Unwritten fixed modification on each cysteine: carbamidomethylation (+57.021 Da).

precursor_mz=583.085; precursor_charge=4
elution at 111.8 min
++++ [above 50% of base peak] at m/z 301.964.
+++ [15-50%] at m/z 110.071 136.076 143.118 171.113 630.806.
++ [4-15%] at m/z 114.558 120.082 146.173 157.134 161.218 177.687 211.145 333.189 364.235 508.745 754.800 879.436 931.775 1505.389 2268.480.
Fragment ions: {"a2": 143.118, "b2": 171.113, "immonium H": 110.071, "y11(2+)": 630.806, "immonium F": 120.082, "int. LHL": 364.235, "y9(2+)": 508.745, "y3": 333.189, "y8": 879.436}
Leading candidate: VALVLHLIPLPFHDNAFVASR
Certainty: 0.90
Not ruled out: nothing close
Theoretical neutral mass: 2328.3107 Da | Backbone bonds with an ion: 5 of 20 | Observed mass: 2328.311 Da

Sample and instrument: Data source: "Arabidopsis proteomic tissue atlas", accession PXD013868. The biological material was derived from Arabidopsis thaliana. Sample conditions: strain: Columbia-0; genotype: wild type. Enzymatic digestion was performed using trypsin. Setup: Q Exactive HF, HCD.